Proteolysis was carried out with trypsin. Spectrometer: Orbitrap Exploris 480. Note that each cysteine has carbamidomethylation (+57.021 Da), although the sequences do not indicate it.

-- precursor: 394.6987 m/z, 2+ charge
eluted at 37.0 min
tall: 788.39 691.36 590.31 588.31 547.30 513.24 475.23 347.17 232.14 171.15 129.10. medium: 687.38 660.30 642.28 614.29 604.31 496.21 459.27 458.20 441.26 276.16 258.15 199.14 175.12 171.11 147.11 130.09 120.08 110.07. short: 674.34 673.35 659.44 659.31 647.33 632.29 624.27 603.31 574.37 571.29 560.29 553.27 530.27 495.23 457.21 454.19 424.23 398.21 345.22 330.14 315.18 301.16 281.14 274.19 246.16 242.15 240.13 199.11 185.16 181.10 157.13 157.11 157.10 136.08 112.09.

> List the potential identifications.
{"RPGSDEK": "95%"}

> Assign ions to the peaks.
m/z 147.11: y1 +K
m/z 276.16: y2 +E
m/z 632.29: y6
m/z 398.21: b4
m/z 513.24: b5 +D
m/z 642.28: b6 +E
m/z 129.10: y1-H2O
m/z 130.09: y1-NH3
m/z 258.15: y2-H2O
m/z 495.23: b5-H2O
m/z 496.21: b5-NH3
m/z 624.27: b6-H2O
m/z 614.29: a6
m/z 788.39: p
m/z 112.09: imm(R-NH3)

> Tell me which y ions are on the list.
y1, y2 and y6.

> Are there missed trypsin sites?
Zero missed sites.

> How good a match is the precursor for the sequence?
The m/z calculates to 394.6985, so the error is +0.5 ppm.

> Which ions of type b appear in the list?
b4, b5 and b6.